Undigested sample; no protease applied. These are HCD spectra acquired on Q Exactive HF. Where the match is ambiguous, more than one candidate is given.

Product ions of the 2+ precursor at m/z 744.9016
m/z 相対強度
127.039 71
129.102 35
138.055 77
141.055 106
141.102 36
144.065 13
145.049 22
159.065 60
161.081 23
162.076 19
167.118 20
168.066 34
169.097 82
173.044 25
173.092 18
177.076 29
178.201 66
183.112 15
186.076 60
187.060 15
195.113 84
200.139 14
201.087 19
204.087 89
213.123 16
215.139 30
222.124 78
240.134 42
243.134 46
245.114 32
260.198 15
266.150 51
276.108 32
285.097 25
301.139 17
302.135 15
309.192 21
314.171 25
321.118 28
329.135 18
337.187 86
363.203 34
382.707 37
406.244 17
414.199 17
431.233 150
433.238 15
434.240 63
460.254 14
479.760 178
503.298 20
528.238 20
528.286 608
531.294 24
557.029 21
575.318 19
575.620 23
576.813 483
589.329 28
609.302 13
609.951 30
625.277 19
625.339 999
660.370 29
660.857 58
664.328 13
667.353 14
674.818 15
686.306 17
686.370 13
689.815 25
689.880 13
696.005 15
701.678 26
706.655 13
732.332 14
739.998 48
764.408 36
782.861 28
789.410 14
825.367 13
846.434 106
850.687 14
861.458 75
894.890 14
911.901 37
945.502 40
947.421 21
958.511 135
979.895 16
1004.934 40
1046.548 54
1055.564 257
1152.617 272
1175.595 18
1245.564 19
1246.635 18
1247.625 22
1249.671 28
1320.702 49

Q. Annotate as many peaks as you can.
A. 141.10 a2, 167.12 internal-PP-CO, 169.10 b2, 195.11 internal-PP, 222.12 b3-H2O, 240.13 b3, 266.15 internal-PAP, 309.19 a4, 337.19 b4, 363.20 internal-PAPP, 382.71 y8^2, 406.24 a5, 431.23 y9^2, 434.24 b5, 460.25 internal-PAPPP, 479.76 y10^2, 503.30 a6, 528.29 y11^2, 531.29 b6, 576.81 y12^2, 625.34 y13^2, 660.86 y14^2, 667.35 y7, 764.41 y8, 861.46 y9, 958.51 y10, 1055.56 y11, 1152.62 y12, 1249.67 y13, 1320.70 y14

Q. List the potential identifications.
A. APAPPPPPPPPSGGRP
Est. probability: 99%
Other candidates: none found
Looks chimeric with: LEAETVGEAGVGTQK [z=2] - 243.13 b2, 314.17 b3, 433.24 y4, 589.33 y6, 660.37 y7, 789.41 y8, 846.43 y9, 945.50 y10, 1046.55 y11, 1175.60 y12, 1246.64 y13